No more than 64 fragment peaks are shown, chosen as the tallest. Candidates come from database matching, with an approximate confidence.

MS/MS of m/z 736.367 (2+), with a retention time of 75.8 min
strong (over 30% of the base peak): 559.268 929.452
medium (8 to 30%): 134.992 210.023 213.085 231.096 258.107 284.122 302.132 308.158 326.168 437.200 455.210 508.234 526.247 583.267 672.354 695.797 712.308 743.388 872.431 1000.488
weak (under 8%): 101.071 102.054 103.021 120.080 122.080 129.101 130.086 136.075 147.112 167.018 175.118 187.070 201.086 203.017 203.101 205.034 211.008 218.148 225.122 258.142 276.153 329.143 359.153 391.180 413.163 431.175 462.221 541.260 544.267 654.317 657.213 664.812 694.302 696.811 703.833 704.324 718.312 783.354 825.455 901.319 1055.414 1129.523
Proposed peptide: QITEAGEALPADEK
How sure: very strong, 99%
PTMs: none
Chemical formula: C62H102N16O25
Bonds covered: 11 of 13
Protein: Chaperone protein DnaK (dnaK, O34241)
Residues: 548-561
Protein's organism: Vibrio cholerae
Precursor neutral mass: 1470.719 Da
What each peak is: 147.112 y1, 276.153 y2, 391.180 y3, 462.221 y4, 559.268 y5, 672.354 y6, 743.388 y7, 872.431 y8, 929.452 y9, 1000.488 y10, 1129.523 y11, 129.101 y1-H2O, 130.086 y1-NH3, 258.142 y2-H2O, 541.260 y5-H2O, 225.122 b2-NH3, 326.168 b3-NH3, 455.210 b4-NH3, 526.247 b5-NH3, 583.267 b6-NH3, 712.308 b7-NH3, 783.354 b8-NH3, 101.071 a1, 187.070 internal GE, 201.086 internal EA, 203.101 internal TE-CO, 213.085 internal TE-H2O, 231.096 internal TE, 258.107 internal EAG, 284.122 internal PAD, 302.132 internal TEA, 329.143 internal AGEA, 359.153 internal TEAG, 413.163 internal PADE, 102.054 Imm-E

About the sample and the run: The biological source of the sample is Vibrio cholerae O1 biovar El Tor str. N16961. Sample details: material: cell lysate immunoprecipitate; genotype: wild type with empty vector control; treatment: anti-FLAG pull-down; medium: LB; time: mid-log phase. The protein sample was treated with trypsin for digestion. The instrument was Q Exactive Plus, and the fragmentation method was HCD.